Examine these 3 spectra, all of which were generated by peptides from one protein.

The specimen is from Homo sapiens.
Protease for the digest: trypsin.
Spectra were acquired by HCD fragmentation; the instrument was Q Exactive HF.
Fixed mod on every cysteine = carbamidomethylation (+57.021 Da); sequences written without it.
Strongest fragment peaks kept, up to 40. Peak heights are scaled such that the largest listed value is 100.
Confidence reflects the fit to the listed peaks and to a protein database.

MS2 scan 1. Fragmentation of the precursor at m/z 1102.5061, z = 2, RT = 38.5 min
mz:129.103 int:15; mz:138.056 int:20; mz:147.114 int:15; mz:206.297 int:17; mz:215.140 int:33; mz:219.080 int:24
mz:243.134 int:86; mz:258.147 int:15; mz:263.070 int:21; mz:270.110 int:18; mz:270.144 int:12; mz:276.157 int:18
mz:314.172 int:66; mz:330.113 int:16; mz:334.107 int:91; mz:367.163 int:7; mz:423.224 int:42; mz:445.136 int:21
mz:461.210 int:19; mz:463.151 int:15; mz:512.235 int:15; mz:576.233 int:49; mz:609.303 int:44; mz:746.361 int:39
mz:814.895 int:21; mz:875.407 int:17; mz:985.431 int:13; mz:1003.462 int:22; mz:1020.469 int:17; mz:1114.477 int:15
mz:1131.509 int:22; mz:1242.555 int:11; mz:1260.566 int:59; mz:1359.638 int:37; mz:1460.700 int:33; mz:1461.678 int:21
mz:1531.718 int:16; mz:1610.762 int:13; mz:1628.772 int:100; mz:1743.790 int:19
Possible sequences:
* IEAM(+15.99)DPATVEQQEHWFEK (confidence 99%)
Fragment annotation: 147.11 y1; 276.16 y2; 423.22 y3; 609.30 y4; 746.36 y5; 875.41 y6; 1003.46 y7; 1131.51 y8; 1260.57 y9; 1359.64 y10; 1460.70 y11; 1531.72 y12; 1628.77 y13; 814.90 y13(2+); 1743.79 y14; 243.13 b2; 314.17 b3; 461.21 b4; 576.23 b5; 129.10 y1-18; 258.15 y2-18; 1242.56 y9-18; 1610.76 y13-18; 512.24 b5-64; 215.14 a2; 219.08 internal-AM(+15.99); 263.07 internal-M(+15.99)D; 270.14 internal-PAT; 334.11 internal-AM(+15.99)D; 463.15 internal-EAM(+15.99)D

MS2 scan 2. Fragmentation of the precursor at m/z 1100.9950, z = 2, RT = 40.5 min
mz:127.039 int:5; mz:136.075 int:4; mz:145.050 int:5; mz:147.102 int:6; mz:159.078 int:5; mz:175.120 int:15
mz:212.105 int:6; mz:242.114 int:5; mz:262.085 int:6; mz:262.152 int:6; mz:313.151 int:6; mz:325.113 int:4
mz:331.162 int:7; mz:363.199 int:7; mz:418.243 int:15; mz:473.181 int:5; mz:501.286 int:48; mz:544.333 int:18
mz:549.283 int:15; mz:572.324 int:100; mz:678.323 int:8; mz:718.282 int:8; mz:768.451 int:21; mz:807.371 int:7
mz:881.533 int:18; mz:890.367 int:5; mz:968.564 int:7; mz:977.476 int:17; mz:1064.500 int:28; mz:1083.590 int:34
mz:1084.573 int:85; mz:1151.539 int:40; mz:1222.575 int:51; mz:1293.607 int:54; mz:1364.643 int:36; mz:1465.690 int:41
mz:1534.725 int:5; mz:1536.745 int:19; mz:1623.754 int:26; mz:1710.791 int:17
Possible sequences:
* ASATCSSATAAASSGLEEWTSR (confidence 99%)
Fragment annotation: 175.12 y1; 262.15 y2; 363.20 y3; 549.28 y4; 678.32 y5; 807.37 y6; 977.48 y8; 1064.50 y9; 1151.54 y10; 1222.58 y11; 1293.61 y12; 1364.64 y13; 1465.69 y14; 1536.75 y15; 1623.75 y16; 1710.79 y17; 159.08 b2; 331.16 b4; 212.11 b3-18; 313.15 b4-18; 473.18 b5-18; 718.28 b8-18; 890.37 b10-18; 262.09 internal-TC

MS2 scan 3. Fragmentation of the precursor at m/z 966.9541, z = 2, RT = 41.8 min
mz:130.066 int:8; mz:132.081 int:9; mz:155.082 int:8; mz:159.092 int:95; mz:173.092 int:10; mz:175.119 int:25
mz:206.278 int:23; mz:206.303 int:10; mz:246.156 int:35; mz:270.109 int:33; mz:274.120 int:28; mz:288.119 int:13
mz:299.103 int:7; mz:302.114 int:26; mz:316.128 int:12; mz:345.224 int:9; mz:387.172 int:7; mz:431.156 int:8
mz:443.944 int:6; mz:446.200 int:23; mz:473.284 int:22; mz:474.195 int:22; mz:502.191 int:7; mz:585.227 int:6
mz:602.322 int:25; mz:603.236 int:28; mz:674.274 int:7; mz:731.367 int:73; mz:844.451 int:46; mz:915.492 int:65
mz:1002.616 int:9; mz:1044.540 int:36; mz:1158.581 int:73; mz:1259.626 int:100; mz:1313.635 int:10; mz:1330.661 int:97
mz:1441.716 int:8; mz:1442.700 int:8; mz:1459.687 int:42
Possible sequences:
* ATDWEATNEAIEEQVAR (confidence 99%)
Fragment annotation: 175.12 y1; 246.16 y2; 345.22 y3; 473.28 y4; 602.32 y5; 731.37 y6; 844.45 y7; 915.49 y8; 1044.54 y9; 1158.58 y10; 1259.63 y11; 1330.66 y12; 1459.69 y13; 173.09 b2; 288.12 b3; 474.20 b4; 603.24 b5; 674.27 b6; 1313.64 y12-17; 1441.72 y13-18; 1442.70 y13-17; 155.08 b2-18; 270.11 b3-18; 585.23 b5-18; 446.20 a4; 274.12 internal-DW-28; 302.11 internal-DW; 316.13 internal-WE; 431.16 internal-DWE; 502.19 internal-DWEA; 159.09 immonium W

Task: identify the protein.
OTU domain-containing protein 5 (OTUD5, Q96G74).

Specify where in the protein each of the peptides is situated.
IEAMDPATVEQQEHWFEK (188-205), ATDWEATNEAIEEQVAR (388-404), ASATCSSATAAASSGLEEWTSR (430-451).

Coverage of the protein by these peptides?
Coverage = 57/571 residues = 10%.